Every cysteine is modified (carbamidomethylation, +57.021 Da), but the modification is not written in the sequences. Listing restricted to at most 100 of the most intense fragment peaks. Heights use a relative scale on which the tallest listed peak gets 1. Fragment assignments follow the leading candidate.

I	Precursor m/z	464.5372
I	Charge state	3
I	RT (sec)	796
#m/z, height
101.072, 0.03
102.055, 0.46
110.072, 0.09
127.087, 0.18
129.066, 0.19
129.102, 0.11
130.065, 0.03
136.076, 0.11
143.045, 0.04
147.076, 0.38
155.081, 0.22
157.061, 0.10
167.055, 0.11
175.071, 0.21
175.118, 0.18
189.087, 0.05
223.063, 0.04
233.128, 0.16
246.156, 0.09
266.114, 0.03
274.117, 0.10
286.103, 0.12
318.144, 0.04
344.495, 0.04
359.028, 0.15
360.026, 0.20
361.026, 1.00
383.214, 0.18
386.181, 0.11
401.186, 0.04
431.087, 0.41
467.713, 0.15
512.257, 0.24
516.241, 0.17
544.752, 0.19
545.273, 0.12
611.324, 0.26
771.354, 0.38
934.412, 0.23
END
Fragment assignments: 175.118 [y1] | 246.156 [y2] | 383.214 [y3] | 512.257 [y4] | 611.324 [y5] | 771.354 [y6] | 386.181 [y6²⁺] | 934.412 [y7] | 467.713 [y7²⁺] | 516.241 [y8²⁺] | 544.752 [y9²⁺] | 175.071 [b2] | 157.061 [b2-H2O] | 286.103 [b3-H2O] | 147.076 [a2] | 127.087 [internal-GP-CO] | 155.081 [internal-GP] | 318.144 [internal-GPY] | 102.055 [imm E] | 110.072 [imm H] | 136.076 [imm Y]
Putative peptide: SSEGPYCVEHAR 0.99
Modifications: only the fixed ones
Elemental formula: C57H86N18O21S
Precursor error: -2.7 ppm
Matched intensity: 59%
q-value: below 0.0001
Protein match: Cell cycle regulatory protein GcrA (gcrA, A0A0H3C9J4)
Location: 137-148
Taxon: Caulobacter vibrioides
Neutral mass: 1390.590 Da
Residues the ladder does not order: none

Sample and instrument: The specimen is from Caulobacter vibrioides. The study maps protein interaction partners of the cell-division regulator DipM and its autolysin targets in Caulobacter crescentus by crosslinking co-immunoprecipitation and mass spectrometry. These runs belong to the SdpA-FLAG bait experiment, in which the FLAG-tagged lytic transglycosylase SdpA is compared with an untagged SdpA control strain. Experimental condition: strain: NA1000 derivative; material: cells; extract: anti-FLAG co-immunoprecipitation after formaldehyde crosslinking. Digestion protease: trypsin. Mass spectrometer Q Exactive Plus, fragmentation HCD.